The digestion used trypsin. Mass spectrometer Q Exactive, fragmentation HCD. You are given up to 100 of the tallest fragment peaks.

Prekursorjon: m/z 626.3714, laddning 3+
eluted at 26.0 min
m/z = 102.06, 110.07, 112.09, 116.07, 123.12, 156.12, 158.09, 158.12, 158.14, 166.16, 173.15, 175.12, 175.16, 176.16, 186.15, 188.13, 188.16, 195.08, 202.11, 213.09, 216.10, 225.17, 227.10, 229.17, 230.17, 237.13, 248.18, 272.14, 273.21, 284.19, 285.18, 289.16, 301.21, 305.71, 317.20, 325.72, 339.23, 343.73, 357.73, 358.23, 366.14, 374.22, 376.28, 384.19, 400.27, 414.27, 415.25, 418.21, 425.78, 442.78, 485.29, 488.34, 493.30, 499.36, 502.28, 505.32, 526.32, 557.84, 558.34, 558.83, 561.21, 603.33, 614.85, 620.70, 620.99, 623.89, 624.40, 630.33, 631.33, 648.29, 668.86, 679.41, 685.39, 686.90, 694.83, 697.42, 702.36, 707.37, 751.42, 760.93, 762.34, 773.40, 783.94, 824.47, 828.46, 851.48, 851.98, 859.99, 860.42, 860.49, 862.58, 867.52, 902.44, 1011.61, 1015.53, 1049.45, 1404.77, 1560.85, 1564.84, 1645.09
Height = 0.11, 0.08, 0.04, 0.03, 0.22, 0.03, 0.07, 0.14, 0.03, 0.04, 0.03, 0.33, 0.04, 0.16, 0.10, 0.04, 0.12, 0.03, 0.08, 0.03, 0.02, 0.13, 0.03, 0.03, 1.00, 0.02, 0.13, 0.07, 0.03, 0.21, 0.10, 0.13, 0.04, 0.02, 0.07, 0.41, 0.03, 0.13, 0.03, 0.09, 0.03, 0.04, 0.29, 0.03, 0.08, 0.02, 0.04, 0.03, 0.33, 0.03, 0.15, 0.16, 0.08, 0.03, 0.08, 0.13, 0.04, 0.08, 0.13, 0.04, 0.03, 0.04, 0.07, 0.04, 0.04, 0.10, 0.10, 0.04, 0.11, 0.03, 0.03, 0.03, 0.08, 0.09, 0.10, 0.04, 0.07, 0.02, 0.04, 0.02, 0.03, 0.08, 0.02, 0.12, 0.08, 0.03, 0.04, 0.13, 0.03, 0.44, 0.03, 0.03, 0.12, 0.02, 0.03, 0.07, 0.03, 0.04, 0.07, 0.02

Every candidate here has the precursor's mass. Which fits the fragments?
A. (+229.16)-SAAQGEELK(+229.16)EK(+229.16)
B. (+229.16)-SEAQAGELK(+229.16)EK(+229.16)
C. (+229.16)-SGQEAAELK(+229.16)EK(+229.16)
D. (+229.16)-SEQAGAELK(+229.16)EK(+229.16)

(+229.16)-SGQEAAELK(+229.16)EK(+229.16), option C. Per candidate, the matched b and y ions number 10 for A, 10 for B, 15 for C and 11 for D.

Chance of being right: 99%
Fragment assignments:
mz,ion
102.06,imm E
230.17,tag ion
317.20,b1
374.22,b2
376.28,y1
488.34,y4²⁺
502.28,b3
505.32,y2
603.33,a4
623.89,y7²⁺
624.40,y7²⁺ isotope
631.33,b4
679.41,y8-H2O²⁺
686.90,b9²⁺
702.36,b5
751.42,b10²⁺
773.40,b6
862.58,y3
902.44,b7
1015.53,b8
Probable second peptide in the scan: (+229.16)-RLQSIGTENTEENR [z=3] - y1 175.12, y2 289.16, y3 418.21, b2 499.36, y5 648.29, y6 762.34, y9 1049.45